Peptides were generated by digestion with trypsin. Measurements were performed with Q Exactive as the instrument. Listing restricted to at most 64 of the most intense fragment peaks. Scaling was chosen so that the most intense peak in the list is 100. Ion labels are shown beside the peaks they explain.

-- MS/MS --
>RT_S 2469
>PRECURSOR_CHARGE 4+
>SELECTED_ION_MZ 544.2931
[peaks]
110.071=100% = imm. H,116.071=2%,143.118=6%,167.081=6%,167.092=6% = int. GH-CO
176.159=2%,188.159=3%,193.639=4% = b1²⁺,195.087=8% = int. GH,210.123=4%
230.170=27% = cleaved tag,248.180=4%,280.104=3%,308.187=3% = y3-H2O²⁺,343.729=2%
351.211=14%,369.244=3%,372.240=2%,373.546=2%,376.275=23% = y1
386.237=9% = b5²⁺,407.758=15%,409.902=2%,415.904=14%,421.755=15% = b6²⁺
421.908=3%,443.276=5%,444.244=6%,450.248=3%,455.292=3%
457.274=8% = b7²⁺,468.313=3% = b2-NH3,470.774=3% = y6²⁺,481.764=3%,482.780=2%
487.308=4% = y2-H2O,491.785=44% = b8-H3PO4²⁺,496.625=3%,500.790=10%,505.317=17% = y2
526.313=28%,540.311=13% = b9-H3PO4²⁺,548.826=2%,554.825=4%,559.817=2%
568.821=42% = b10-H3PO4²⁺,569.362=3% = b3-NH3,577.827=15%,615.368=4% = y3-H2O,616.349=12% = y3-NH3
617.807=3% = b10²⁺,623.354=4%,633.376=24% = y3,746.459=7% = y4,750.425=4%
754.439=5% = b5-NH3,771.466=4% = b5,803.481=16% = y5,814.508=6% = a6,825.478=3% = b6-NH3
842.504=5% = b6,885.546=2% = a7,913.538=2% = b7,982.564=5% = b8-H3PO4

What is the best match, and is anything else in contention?
[TMT6plex]-RVTQGAAS[Phospho]PGHGIQEK[TMT6plex]
Conf.: 0.99
Competing matches: nothing close

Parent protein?
Sp110 nuclear body protein (SP110, Q9HB58), residues 373 to 388.

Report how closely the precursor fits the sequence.
Error in ppm: +1.0 (calculated m/z 544.2925).

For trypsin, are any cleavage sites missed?
missed=1; after R1.

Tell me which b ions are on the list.
b1, b5, b6, b7 and b10.